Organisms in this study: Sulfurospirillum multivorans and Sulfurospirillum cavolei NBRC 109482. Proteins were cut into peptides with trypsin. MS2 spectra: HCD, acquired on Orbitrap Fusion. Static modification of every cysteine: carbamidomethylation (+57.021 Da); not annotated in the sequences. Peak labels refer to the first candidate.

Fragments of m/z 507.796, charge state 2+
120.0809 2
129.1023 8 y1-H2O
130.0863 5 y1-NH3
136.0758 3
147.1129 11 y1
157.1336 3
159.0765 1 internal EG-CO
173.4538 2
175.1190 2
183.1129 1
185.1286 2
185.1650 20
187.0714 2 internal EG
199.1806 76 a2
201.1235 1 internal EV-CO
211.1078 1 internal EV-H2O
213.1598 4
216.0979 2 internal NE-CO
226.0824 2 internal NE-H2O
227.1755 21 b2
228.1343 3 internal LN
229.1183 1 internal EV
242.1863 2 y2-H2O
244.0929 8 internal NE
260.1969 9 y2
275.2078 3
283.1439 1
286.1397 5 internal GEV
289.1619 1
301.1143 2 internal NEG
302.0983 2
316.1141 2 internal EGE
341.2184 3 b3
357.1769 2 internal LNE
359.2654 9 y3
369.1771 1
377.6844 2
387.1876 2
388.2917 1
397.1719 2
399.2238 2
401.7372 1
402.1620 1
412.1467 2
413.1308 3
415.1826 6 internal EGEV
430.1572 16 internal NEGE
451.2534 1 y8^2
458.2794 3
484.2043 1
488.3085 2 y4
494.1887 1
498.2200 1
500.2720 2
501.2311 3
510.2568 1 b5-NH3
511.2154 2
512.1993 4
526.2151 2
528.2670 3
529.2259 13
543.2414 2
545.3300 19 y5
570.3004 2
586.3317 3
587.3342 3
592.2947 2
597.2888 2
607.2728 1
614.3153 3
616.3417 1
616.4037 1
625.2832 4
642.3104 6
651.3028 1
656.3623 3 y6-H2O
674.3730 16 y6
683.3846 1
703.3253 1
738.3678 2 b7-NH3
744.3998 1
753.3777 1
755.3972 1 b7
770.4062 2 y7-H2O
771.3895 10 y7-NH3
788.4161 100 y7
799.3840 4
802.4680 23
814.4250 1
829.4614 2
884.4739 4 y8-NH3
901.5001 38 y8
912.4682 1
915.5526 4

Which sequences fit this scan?
  ILNEGEVIK | 99%
Probably co-isolated: VIGEDLIKK (2+), giving b2 213.1598, y2 275.2078, y3 388.2917, b4 399.2238, y5 616.4037, y7 802.4680, y8 915.5526